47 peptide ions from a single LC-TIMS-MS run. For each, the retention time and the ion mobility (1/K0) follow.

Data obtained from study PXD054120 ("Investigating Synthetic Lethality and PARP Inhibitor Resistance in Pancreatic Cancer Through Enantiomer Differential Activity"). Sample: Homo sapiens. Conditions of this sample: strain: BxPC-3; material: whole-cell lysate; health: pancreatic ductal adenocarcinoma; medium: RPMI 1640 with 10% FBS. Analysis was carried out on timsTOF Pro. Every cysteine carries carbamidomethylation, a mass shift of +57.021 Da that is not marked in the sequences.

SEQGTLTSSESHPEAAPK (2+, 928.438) RT 16.4 min; 1/K0 = 1.144
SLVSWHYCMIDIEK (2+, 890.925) RT 41.1 min; 1/K0 = 1.141
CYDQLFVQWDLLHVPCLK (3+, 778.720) RT 54.9 min; 1/K0 = 1.046
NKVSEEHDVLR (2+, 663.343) RT 13.1 min; 1/K0 = 0.922
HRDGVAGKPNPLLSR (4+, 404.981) RT 15.4 min; 1/K0 = 0.808
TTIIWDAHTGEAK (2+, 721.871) RT 25.5 min; 1/K0 = 1.037
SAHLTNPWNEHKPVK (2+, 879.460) RT 17.4 min; 1/K0 = 1.112
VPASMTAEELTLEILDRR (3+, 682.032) RT 48.1 min; 1/K0 = 0.950
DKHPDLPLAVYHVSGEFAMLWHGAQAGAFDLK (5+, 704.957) RT 53.9 min; 1/K0 = 1.003
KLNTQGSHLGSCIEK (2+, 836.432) RT 15.7 min; 1/K0 = 1.061
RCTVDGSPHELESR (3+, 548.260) RT 14.8 min; 1/K0 = 0.853
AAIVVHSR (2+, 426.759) RT 7.8 min; 1/K0 = 0.812
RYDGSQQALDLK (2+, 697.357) RT 20.5 min; 1/K0 = 0.976
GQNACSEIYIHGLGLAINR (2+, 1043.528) RT 38.8 min; 1/K0 = 1.214
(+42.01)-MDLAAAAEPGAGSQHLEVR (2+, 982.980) RT 38.8 min; 1/K0 = 1.245
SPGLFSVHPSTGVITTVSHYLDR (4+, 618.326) RT 45.1 min; 1/K0 = 0.927
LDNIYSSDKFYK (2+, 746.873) RT 27.7 min; 1/K0 = 1.031
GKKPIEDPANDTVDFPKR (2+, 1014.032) RT 21.3 min; 1/K0 = 1.145
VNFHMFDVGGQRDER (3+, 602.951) RT 30.2 min; 1/K0 = 0.866
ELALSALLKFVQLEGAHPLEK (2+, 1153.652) RT 53.2 min; 1/K0 = 1.349
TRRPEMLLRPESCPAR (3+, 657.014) RT 18.8 min; 1/K0 = 0.834
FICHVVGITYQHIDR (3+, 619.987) RT 29.2 min; 1/K0 = 0.891
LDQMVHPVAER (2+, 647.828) RT 20.3 min; 1/K0 = 0.942
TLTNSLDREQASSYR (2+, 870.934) RT 21.3 min; 1/K0 = 1.080
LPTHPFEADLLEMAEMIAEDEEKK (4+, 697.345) RT 56.8 min; 1/K0 = 0.984
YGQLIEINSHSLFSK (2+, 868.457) RT 38.4 min; 1/K0 = 1.157
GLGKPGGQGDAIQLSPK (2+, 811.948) RT 23.9 min; 1/K0 = 1.073
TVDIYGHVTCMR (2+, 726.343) RT 27.3 min; 1/K0 = 1.046
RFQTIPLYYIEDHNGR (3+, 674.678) RT 35.5 min; 1/K0 = 0.922
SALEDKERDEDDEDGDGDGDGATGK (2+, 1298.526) RT 15.7 min; 1/K0 = 1.181
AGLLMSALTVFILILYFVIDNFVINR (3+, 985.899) RT 59.4 min; 1/K0 = 1.203
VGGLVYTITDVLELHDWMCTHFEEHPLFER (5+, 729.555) RT 58.7 min; 1/K0 = 0.939
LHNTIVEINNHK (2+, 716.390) RT 16.8 min; 1/K0 = 1.005
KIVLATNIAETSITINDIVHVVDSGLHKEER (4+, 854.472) RT 52.2 min; 1/K0 = 1.077
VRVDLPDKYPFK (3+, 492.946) RT 30.5 min; 1/K0 = 0.834
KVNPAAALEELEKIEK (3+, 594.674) RT 38.8 min; 1/K0 = 0.924
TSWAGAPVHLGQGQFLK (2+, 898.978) RT 36.1 min; 1/K0 = 1.133
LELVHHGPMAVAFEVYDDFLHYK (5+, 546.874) RT 53.6 min; 1/K0 = 0.859
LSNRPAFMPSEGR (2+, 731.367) RT 22.9 min; 1/K0 = 1.002
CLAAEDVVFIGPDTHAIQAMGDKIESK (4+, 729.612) RT 44.3 min; 1/K0 = 0.983
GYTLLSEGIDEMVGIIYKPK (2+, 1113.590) RT 57.9 min; 1/K0 = 1.347
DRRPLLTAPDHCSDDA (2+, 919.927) RT 20.2 min; 1/K0 = 1.091
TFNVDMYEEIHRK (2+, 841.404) RT 28.6 min; 1/K0 = 1.112
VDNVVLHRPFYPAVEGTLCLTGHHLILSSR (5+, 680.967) RT 41.2 min; 1/K0 = 0.995
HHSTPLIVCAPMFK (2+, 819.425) RT 32.0 min; 1/K0 = 1.081
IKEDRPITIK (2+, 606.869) RT 15.7 min; 1/K0 = 0.922
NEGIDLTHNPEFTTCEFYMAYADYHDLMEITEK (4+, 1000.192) RT 58.7 min; 1/K0 = 1.103